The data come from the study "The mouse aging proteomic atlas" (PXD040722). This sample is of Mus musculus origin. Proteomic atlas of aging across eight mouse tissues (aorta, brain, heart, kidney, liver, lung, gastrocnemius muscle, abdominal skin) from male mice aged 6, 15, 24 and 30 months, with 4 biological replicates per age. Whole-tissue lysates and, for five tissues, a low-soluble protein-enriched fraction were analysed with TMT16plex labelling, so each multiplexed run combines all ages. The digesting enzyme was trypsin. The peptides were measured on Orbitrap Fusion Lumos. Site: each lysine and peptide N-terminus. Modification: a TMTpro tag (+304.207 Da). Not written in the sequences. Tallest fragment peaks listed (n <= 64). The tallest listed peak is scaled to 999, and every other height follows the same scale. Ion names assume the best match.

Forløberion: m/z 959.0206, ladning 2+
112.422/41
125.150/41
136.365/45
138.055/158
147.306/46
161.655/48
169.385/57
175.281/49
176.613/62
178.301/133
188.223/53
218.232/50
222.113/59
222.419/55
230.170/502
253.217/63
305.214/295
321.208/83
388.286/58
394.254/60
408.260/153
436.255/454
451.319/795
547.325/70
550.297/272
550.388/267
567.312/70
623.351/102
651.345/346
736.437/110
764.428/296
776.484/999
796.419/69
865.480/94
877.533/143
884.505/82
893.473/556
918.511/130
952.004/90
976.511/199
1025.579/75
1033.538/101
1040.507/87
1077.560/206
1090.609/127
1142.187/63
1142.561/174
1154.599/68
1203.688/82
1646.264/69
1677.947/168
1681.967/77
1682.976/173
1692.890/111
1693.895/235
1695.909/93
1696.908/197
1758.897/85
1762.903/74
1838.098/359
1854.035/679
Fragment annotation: 451.32 = y1+ +K; 550.39 = y2+ +V; 776.48 = y4+ +PE; 877.53 = y5+ +T; 436.26 = b1+ +M; 550.30 = b2+ +N; 651.35 = b3+ +T; 764.43 = b4+ +L; 893.47 = b5+ +E; 1040.51 = b6+ +M[Oxidation]; 976.51 = b6-CH4SO+; 1077.56 = b7-CH4SO+; 408.26 = a1+; 623.35 = a3+; 736.44 = a4+; 865.48 = a5+; 305.21 = cleaved tag
Proposed sequence: MNTLEM[Oxidation]TPEVK
Estimated probability: 0.99
Chemical formula: C70[13C]14H143N15[15N]4O26S2; Precursor error: +1.2 ppm; Protein's organism: Mus musculus; Observed mass: 1916.027 Da; Order taken from the database: P8-E9